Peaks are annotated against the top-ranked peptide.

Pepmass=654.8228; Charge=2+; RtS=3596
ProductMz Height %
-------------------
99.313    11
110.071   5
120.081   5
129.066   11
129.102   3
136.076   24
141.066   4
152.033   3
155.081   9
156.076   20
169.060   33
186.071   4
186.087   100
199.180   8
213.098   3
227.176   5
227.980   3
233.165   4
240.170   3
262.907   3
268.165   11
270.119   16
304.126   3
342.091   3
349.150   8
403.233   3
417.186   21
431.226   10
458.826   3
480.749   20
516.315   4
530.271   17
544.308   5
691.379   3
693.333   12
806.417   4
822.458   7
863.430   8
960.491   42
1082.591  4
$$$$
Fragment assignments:
* 156.08 = y1 +H
* 213.10 = y2 +G
* 270.12 = y3 +G
* 417.19 = y4 +F
* 530.27 = y5 +L
* 693.33 = y6 +Y
* 806.42 = y7 +L
* 960.49 = y9 +PG
* 480.75 = y9++
* 186.09 = b2 +GQ
* 349.15 = b3 +Y
* 169.06 = b2-NH3
* 155.08 = int. PG
* 268.17 = int. PGL
* 431.23 = int. YPGL
* 544.31 = int. PGLYL
* 691.38 = int. PGLYLF
* 110.07 = Imm-H
* 120.08 = Imm-F
* 136.08 = Imm-Y
Best candidate: GQYPGLYLFGGH (almost certain, 99%)
PTMs: none | Formula: C63H85N15O16 | Theoretical neutral mass: 1307.6299 Da | Explained intensity: 79% | Backbone bonds with an ion: 9 of 11 | Protein match: DNA-directed RNA polymerase I subunit RPA135 (RPA135, P22138) | Stretches of unproven order: G1-Q2, P4-G5

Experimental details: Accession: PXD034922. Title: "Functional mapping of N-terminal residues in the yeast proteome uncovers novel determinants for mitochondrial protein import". The material is from Saccharomyces cerevisiae. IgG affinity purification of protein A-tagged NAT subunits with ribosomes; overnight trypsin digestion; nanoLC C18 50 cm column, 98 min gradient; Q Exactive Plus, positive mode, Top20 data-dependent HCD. Sample details: strain: BY4741; material: cells; genotype: ARD1-protein A tagged; treatment: bait Ard1p (NatA); extract: IgG affinity purification of translating ribosomes (sel-TRAP). The peptides come from proteins digested with trypsin. Ions fragmented via HCD.